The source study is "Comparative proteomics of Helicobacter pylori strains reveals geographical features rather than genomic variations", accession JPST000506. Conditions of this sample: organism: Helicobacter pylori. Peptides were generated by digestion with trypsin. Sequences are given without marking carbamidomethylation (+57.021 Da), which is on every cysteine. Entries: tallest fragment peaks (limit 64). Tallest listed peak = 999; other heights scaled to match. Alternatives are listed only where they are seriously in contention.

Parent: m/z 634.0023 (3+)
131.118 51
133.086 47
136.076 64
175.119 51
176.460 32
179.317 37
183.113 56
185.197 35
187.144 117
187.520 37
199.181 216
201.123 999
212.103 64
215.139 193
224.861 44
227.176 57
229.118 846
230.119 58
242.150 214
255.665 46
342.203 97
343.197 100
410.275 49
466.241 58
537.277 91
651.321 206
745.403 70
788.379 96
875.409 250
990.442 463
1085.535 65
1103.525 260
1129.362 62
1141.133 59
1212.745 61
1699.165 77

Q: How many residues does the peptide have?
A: It has 17 residues.

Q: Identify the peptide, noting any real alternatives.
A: DLLQTLLIDSHNAGYAR [99%]

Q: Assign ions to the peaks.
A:
  201.12 a2
  229.12 b2
  990.44 y9
  1103.53 y10
  875.41 y8
  199.18 internal-LL-CO
  242.15 internal-LQ
  651.32 y6
  215.14 internal-TL
  187.14 internal-TL-CO
  343.20 internal-LQT
  342.20 b3
  788.38 y7
  537.28 y5
  136.08 immonium Y
  466.24 y4
  230.12 b2+i
  227.18 internal-LL
  175.12 y1

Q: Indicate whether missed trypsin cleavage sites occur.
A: No site was missed.

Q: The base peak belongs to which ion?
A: m/z 201.123 corresponds to a2, i.e. the first 2 residues (DL), charge 1+, minus CO.

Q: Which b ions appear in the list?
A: b2 and b3.

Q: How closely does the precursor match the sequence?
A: Error in ppm: 0.0 (calculated m/z 634.0023).